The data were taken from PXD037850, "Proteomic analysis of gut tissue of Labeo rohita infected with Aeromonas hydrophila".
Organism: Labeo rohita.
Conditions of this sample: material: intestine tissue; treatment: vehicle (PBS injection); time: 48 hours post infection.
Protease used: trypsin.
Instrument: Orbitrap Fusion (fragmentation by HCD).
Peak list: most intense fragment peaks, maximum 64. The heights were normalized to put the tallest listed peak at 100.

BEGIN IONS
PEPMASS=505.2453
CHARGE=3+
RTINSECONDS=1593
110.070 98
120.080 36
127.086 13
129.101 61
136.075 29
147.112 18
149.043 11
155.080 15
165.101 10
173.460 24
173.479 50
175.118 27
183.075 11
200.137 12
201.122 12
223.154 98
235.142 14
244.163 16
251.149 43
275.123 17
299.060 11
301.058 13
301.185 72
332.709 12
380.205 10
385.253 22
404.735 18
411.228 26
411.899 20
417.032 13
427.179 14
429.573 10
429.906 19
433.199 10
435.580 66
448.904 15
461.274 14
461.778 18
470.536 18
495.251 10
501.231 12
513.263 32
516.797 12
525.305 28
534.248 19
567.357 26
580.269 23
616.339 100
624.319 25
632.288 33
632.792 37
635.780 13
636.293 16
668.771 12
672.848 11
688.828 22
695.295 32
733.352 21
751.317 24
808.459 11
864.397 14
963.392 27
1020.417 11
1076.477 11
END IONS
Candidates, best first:
1. HIFATC(+57.02)RDPDGPK - secure
Molecular formula: C65H100N20O20S; Monoisotopic mass: 1512.7143 Da
Marked peaks: y1 147.112, y2 244.163, y3 301.185, y5 513.263, y11++ 632.288, y12++ 688.828, b2 251.149, b8++ 501.231, b11++ 635.780, y1-H2O 129.101, y5-H2O 495.251, b3-H2O 380.205, a2 223.154, imm. H 110.070, imm. F 120.080, y11++ isotope 632.792